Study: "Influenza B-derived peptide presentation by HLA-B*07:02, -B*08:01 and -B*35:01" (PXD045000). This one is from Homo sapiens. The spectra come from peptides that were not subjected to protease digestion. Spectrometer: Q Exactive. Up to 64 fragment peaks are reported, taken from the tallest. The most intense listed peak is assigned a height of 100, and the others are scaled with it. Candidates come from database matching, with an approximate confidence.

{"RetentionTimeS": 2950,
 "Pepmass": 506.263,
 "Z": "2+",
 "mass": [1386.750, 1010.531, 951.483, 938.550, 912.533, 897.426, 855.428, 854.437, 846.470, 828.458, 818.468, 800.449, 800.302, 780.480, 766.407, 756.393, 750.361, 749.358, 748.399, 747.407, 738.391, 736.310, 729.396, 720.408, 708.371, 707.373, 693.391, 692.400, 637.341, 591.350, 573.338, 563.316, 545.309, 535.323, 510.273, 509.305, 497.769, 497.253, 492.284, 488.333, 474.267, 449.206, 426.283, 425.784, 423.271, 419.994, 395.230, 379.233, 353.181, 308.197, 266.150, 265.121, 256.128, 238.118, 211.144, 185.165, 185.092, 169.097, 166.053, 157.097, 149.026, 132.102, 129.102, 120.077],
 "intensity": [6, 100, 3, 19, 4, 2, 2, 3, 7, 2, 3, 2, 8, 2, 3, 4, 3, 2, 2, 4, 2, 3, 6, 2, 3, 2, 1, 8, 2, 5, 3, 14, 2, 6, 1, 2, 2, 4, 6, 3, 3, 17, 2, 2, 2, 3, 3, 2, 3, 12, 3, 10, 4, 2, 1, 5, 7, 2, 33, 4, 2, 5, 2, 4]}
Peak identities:
  166.053 y(1) +M[Oxidation]
  265.121 y(2) +V
  449.206 y(4) +PS
  756.393 y(7) +PPL
  185.092 b(2) +SP
  256.128 b(3) +A
  353.181 b(4) +P
  563.316 b(6) +PL
  747.407 b(8) +PS
  846.470 b(9) +V
  692.400 y(7)-CH4SO
  738.391 y(7)-H2O
  238.118 b(3)-H2O
  545.309 b(6)-H2O
  729.396 b(8)-H2O
  828.458 b(9)-H2O
  157.097 a(2)
  535.323 a(6)
  497.253 p-H2O^2
  266.150 internal PAP
  308.197 internal PPL
  379.233 internal APPL
  395.230 internal PLPS
  492.284 internal PPLPS
  573.338 internal PAPPLP
  591.350 internal PPLPSV
Putative peptide: SPAPPLPSVM[Oxidation], probability 99%
Explained intensity: 44%
Bond coverage: 6 of 9
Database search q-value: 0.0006
Source protein: Arfaptin-1 (ARFIP1, P53367)
Position in protein: 69-78
Species: Homo sapiens
Measured neutral mass: 1010.511 Da